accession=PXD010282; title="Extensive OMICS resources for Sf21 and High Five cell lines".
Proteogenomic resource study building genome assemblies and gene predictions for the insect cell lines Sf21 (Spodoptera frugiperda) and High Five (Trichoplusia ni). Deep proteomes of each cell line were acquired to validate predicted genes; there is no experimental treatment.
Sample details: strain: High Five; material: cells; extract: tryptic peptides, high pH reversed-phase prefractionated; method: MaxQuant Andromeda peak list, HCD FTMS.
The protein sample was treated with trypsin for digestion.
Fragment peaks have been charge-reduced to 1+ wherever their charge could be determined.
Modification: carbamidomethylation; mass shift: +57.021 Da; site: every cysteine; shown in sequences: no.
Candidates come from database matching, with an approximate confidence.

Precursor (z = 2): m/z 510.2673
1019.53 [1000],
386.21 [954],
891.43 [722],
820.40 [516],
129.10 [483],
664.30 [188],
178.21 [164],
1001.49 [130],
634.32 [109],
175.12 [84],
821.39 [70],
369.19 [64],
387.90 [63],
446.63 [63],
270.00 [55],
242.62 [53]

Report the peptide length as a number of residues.
9 residues in total.

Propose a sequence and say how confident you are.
{"KAGVYDPNR": "very high, 99%"}

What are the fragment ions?
y1 at 175.12, y3-NH3 at 369.19, y3 at 386.21, b6 at 634.32, y5 at 664.30, y7 at 820.40, y8 at 891.43, parent at 1019.53

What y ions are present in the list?
y1, y3, y5, y7 and y8.